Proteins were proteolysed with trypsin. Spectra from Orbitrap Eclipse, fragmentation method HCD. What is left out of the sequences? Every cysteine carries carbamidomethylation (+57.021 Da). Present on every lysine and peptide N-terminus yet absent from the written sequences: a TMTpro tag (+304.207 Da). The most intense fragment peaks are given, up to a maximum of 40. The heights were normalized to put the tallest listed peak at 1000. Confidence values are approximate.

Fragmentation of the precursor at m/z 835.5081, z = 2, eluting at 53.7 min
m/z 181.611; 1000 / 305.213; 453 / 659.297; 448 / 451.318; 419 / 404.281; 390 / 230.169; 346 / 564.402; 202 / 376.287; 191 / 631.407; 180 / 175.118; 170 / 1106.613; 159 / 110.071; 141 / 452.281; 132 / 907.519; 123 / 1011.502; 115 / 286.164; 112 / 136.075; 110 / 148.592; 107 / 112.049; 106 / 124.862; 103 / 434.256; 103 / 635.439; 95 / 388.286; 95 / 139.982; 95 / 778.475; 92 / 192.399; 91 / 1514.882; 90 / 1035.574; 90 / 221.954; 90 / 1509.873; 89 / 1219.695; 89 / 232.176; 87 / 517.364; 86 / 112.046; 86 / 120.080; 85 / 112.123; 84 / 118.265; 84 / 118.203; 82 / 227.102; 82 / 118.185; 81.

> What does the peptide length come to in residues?
A total of 9 residues.

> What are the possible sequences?
VLNFEQAIK [secure, 99%]

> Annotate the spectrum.
whole tag: 305.213
y1: 451.318
b1: 404.281
y2: 564.402
a1: 376.287
b3: 631.407
b7: 1106.613
b5: 907.519
y3: 635.439
b4: 778.475
b6: 1035.574
b8: 1219.695
b2: 517.364
imm(F): 120.080

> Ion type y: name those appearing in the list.
y1, y2 and y3.